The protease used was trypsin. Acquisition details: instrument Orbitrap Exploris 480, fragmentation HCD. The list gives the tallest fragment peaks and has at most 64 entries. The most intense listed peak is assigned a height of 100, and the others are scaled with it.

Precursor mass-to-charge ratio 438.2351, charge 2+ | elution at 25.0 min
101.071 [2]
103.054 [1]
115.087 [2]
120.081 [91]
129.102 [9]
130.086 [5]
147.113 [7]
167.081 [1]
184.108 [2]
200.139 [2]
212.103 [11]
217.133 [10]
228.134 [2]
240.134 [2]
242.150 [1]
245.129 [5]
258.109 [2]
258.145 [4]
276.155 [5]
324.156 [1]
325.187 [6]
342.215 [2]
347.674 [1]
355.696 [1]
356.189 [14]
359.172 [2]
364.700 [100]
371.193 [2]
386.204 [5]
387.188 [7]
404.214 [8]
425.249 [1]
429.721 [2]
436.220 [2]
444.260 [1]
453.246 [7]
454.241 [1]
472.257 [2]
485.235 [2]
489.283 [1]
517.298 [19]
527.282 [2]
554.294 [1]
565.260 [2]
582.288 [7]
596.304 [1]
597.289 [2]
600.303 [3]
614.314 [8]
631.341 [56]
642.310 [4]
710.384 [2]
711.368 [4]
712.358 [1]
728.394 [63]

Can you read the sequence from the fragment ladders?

Precursor m/z 438.2351, charge 2+, neutral mass 874.456 Da.

y ladder, read from the C-terminal end, beginning with water plus a proton (19.018):
y1 147.113: +128.095 = K
y2 276.155: +129.042 = E
y3 404.214: +128.059 = Q
y4 517.298: +113.084 = L/I
y5 631.341: +114.043 = N
y6 728.394: +97.053 = P
From the final y ion to the whole peptide (MH+): 147.07 = F

b ladder as read from the N-terminus, with a proton (1.007) as the base:
b2 245.129: +244.122 = possibly F + P, or L/I + M (order not shown)
b3 359.172: +114.043 = N
b4 472.257: +113.085 = L/I
MH+ minus water minus the last b ion: 385.20 = unidentified residues

The matching peptide is FPNLQEK; 874.455 Da is its calculated mass. The steps do not tell L from I, so the letters chosen there are not shown by the ladders.

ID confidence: 99%
Ions assigned: [(101.07, "imm. Q"), (120.08, "imm. F"), (129.10, "y1-18"), (130.09, "y1-17"), (147.11, "y1"), (184.11, "PN-28 internal"), (200.14, "NL-28 internal"), (212.10, "PN internal"), (217.13, "a2"), (228.13, "NL internal"), (242.15, "LQ internal"), (245.13, "b2"), (258.11, "QE internal"), (258.15, "y2-18"), (276.16, "y2"), (325.19, "PNL internal"), (355.70, "y6-18(2+)"), (356.19, "y6-17(2+)"), (359.17, "b3"), (364.70, "y6(2+)"), (371.19, "LQE internal"), (386.20, "y3-18"), (387.19, "y3-17"), (404.21, "y3"), (429.72, "parent-17(2+)"), (444.26, "a4"), (453.25, "PNLQ internal"), (454.24, "b4-18"), (472.26, "b4"), (485.24, "NLQE internal"), (517.30, "y4"), (582.29, "PNLQE internal"), (614.31, "y5-17"), (631.34, "y5"), (710.38, "y6-18"), (711.37, "y6-17"), (728.39, "y6")]